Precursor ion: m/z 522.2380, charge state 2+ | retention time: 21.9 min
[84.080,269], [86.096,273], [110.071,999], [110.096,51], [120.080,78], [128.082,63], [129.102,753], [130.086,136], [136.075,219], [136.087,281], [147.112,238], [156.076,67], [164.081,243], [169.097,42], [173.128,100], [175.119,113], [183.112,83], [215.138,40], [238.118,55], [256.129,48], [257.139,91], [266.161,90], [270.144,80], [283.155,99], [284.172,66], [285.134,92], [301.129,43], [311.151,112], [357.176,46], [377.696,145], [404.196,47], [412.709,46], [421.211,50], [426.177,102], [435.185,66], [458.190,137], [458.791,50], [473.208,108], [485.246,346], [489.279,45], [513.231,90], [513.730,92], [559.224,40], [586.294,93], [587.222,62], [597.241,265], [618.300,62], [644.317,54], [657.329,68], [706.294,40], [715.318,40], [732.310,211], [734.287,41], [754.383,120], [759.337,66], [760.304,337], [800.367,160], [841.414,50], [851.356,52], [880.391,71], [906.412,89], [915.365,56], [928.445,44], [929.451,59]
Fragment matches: 147.112 (y1), 284.172 (y2), 618.300 (y5), 880.391 (y7), 164.081 (b1), 311.151 (b2), 426.177 (b3), 597.241 (b5), 760.304 (b6), 129.102 (y1-H2O), 130.086 (y1-NH3), 266.161 (y2-H2O), 715.318 (y6-H2O), 136.087 (a1), 283.155 (a2), 732.310 (a6), 513.231 (precursor-H2O^2+), 513.730 (precursor-NH3^2+), 301.129 (internal YH), 84.080 (immonium K-NH3), 110.071 (immonium H), 120.080 (immonium F), 136.075 (immonium Y)
Rank 1: (+26.02)-HFDGNYHK
Estimated probability: 0.85
Alternative assignments: anything else 0.15
Mods: an acetaldehyde adduct on the N-terminus
Monoisotopic mass: 1042.4621 Da
Error: -0.6 ppm
Cleavages seen: 6 of 7
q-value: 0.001
Measured neutral mass: 1042.461 Da

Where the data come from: The sample was sourced from Prevotella intermedia ATCC 25611 = DSM 20706. Sample details: strain: ATCC 25611; medium: brain-heart infusion and tryptic soy broth with hemin, vitamin K and cysteine; time: 24 h growth. The digestion used trypsin. Spectra from Orbitrap Fusion Lumos.